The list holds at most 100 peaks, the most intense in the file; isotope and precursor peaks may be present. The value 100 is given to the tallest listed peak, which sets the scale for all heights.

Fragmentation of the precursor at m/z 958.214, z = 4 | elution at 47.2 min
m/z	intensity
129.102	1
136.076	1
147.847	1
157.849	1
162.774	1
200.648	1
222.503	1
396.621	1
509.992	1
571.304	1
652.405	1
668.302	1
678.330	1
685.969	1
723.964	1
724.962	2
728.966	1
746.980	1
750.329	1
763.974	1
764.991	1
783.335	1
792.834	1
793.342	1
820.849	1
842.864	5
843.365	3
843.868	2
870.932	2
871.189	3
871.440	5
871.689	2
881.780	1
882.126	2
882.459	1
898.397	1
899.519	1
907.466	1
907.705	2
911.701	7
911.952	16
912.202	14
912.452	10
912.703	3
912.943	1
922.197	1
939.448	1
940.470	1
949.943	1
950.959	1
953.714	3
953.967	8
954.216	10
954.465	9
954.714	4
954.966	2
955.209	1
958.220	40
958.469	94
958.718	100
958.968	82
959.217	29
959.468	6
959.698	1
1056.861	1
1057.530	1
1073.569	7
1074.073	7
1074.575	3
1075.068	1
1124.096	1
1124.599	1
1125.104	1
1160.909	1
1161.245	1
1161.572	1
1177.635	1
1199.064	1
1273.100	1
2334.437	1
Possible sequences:
1. ADYPQSHVSSDTASHTPSVSITGAFSNSVSLKMGHVK (confidence 0.90)
Mods: none
Elemental formula: C164H257N47O57S
Calculated monoisotopic mass: 3828.8377 Da
Intensity explained: 87%
Protein match: Uncharacterized protein C19orf44 (C19orf44, Q9H6X5)
Position in protein: 296-332
Observed mass: 3828.827 Da
Order not fixed by the main ion series: A1-D2, P4-S6, H7-V8, S9-D11, T12-H15, P17-A24, F25-V29, S30-K32, M33-K37
Fragment matches: y(1)-18 129.102; imm(Y) 136.076; y(5) 571.304; b(15)-18^2 783.335; b(16)^2 842.864; b(16)^2 13C 843.365; b(16)^2 13C2 843.868; y(34)^4 870.932; y(34)^4 13C 871.189; y(34)^4 13C2 871.440; y(34)^4 13C3 871.689; y(26)^3 881.780; b(8) 898.397; y(8) 899.519; y(35)^4 911.701; y(35)^4 13C 911.952; y(35)^4 13C2 912.202; y(35)^4 13C3 912.452; prec-18^4 953.714; prec-17^4 953.967; prec-17^4 13C 954.216; prec-17^4 13C2 954.465; prec-17^4 13C3 954.714; prec^4 958.220; prec^4 13C 958.469; prec^4 13C2 958.718; prec^4 13C3 958.968; y(31)^3 1056.861; y(21)^2 1073.569; y(21)^2 13C 1074.073; y(21)^2 13C2 1074.575; y(21)^2 13C3 1075.068; y(22)^2 1124.096; y(22)^2 13C 1124.599; y(22)^2 13C2 1125.104; y(34)^3 1160.909; y(34)^3 13C 1161.245; y(34)^3 13C2 1161.572; b(24)^2 1199.064

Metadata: Organism: Homo sapiens. Cleaved with trypsin. Note that fragmentation was by HCD.